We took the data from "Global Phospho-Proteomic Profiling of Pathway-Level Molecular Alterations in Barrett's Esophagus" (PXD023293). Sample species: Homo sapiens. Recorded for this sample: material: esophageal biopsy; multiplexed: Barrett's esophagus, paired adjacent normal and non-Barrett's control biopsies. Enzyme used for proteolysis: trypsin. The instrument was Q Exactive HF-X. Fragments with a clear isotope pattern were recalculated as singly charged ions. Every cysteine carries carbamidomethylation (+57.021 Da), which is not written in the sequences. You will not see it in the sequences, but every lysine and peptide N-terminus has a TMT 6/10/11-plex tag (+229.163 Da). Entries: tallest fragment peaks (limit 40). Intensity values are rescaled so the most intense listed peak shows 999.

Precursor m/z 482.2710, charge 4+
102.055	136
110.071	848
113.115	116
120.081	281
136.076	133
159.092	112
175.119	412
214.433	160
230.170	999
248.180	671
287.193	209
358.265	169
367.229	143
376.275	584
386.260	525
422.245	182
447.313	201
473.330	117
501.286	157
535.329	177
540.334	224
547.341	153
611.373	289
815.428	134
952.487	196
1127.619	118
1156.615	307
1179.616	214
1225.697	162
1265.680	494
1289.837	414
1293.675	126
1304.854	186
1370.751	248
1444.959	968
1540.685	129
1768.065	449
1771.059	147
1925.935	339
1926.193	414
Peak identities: imm(H) = 110.071, cleaved tag = 230.170, y1-H2O = 358.265, y1 = 376.275, y6-H2O^2 = 422.245, y3 = 547.341, b5 = 815.428, b6 = 952.487, b8 = 1179.616
Candidate sequences:
- CPNLTHLNLSGNK (90%)
PTMs: only the fixed ones | Elemental formula: C77[13C]8H142N22[15N]2O24S | Monoisotopic mass: 1925.0559 Da | Error: -0.5 ppm | Share of listed intensity explained: 29% | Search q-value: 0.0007 | From protein: Acidic leucine-rich nuclear phosphoprotein 32 family member A (ANP32A, P39687) | Measured neutral mass: 1925.055 Da